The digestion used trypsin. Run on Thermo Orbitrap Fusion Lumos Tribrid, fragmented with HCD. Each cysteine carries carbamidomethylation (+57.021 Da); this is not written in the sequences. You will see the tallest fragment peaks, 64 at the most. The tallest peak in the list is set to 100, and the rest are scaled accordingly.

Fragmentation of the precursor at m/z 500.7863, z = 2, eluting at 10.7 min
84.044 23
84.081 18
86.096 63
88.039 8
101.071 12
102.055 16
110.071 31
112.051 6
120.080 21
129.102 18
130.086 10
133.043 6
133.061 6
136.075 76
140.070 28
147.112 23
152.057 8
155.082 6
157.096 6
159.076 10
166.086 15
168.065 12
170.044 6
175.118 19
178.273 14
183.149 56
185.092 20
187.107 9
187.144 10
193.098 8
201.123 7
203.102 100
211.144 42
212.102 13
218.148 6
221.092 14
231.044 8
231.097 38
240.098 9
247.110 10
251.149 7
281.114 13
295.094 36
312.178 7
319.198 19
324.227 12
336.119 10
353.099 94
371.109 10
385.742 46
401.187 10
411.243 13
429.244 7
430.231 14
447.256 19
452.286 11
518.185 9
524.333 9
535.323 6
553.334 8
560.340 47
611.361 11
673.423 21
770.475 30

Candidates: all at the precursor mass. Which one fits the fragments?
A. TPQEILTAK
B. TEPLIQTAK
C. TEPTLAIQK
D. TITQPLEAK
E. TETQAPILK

The peptide is TEPLIQTAK (B). Counting the matched b and y ions gives 3 for A, 9 for B, 5 for C, 2 for D and 4 for E.

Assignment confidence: confident
Fragment ions: 84.044 is imm(E-H2O), 84.081 is imm(K-NH3), 86.096 is imm(L/I), 101.071 is imm(Q), 102.055 is imm(E), 129.102 is y1-H2O+, 130.086 is y1-NH3+, 147.112 is y1+, 201.123 is y2-NH3+, 203.102 is a2+, 218.148 is y2+, 231.097 is b2+, 319.198 is y3+, 324.227 is internal PLI, 385.742 is y7++, 429.244 is y4-H2O+, 430.231 is y4-NH3+, 447.256 is y4+, 452.286 is internal PLIQ, 553.334 is internal PLIQT, 560.340 is y5+, 673.423 is y6+, 770.475 is y7+